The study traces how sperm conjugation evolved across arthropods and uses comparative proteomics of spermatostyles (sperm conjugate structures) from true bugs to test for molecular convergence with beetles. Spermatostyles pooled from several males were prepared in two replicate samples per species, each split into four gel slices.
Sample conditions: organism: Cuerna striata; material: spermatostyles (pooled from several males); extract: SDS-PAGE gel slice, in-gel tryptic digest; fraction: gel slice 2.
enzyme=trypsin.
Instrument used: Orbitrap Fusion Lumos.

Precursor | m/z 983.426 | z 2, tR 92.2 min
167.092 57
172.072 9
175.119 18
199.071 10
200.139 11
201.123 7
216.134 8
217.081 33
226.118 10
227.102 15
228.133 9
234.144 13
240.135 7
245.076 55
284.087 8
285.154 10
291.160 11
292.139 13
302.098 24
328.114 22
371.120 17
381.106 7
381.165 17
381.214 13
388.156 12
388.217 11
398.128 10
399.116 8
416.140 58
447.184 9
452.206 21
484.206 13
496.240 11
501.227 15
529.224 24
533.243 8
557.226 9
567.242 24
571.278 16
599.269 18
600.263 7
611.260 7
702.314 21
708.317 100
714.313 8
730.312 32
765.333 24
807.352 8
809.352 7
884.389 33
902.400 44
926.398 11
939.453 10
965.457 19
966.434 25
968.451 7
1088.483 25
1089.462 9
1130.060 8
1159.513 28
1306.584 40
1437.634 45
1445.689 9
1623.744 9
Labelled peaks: 234.14 (y2), 381.21 (y3), 496.24 (y4), 611.26 (y5), 708.32 (y6), 902.40 (y7), 1088.48 (y8), 1159.51 (y9), 1306.58 (y10), 1437.63 (y11), 245.08 (b2), 302.10 (b3), 416.14 (b4), 529.22 (b5), 216.13 (y2-H2O), 884.39 (y7-H2O), 284.09 (b3-H2O), 398.13 (b4-H2O), 399.12 (b4-NH3), 217.08 (a2), 501.23 (a5), 172.07 (internal-GN), 200.14 (internal-NI-CO), 228.13 (internal-NI), 285.15 (internal-GNI), 292.14 (internal-H(+57.02)P), 328.11 (internal-PDD), 381.17 (internal-WH(+57.02)), 452.21 (internal-AWH(+57.02)), 599.27 (internal-FAWH(+57.02))
Leading candidate: DEGNIMFAWH(+57.02)PDDFSK
Match probability: 0.75